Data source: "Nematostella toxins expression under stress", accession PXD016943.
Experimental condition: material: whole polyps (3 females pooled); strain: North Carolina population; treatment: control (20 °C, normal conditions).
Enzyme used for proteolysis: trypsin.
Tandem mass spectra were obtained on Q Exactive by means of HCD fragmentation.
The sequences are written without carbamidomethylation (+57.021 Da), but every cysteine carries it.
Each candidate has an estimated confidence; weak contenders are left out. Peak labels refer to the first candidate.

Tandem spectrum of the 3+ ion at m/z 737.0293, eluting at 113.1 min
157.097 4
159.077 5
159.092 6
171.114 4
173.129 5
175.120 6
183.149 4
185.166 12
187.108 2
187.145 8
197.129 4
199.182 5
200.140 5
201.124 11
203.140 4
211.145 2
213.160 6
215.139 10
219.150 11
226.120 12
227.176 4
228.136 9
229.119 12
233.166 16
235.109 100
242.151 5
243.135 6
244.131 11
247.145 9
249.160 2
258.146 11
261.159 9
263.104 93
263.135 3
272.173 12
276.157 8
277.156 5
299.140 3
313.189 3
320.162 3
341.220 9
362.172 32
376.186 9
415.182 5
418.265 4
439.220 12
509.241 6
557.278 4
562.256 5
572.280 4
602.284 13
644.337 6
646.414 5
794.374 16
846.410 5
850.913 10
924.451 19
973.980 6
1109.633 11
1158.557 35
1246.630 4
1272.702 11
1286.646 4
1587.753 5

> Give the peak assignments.
276.157 -> y2 +EK, 439.220 -> y3 +Y, 602.284 -> y4 +Y, 846.410 -> y6 +MI, 1158.557 -> y9 +PSQ, 1286.646 -> y10 +K, 1587.753 -> y13 +DAD, 794.374 -> y13²⁺, 850.913 -> y14²⁺ +I, 924.451 -> y15²⁺ +F, 973.980 -> y16²⁺ +V, 263.104 -> b2 +DF, 362.172 -> b3 +V, 509.241 -> b4 +F, 258.146 -> y2-H2O, 235.109 -> a2, 201.124 -> internal-ID-CO, 219.150 -> internal-FV-CO, 229.119 -> internal-ID, 233.166 -> internal-FI-CO, 244.131 -> internal-DK, 247.145 -> internal-FV, 249.160 -> internal-IY-CO, 261.159 -> internal-FI, 277.156 -> internal-IY, 313.189 -> internal-KPS, 376.186 -> internal-FID, 415.182 -> internal-IDAD, 557.278 -> internal-PSQMI

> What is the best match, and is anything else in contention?
DFVFIDADKPSQMIYYEK
Est. probability: 99%
Other candidates: n/a

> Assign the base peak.
The m/z 235.109 peak is a2, meaning the first 2 residues (DF), charge 1+, minus CO.

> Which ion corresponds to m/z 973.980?
It is y16²⁺ at m/z 973.980: the last 16 residues (VFIDADKPSQMIYYEK), charge 2+.

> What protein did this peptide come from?
Caffeoyl-CoA O-methyltransferase (NEMVEDRAFT_v1g25565, A7RZ56), residues 74 to 91.

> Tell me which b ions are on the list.
b2, b3 and b4.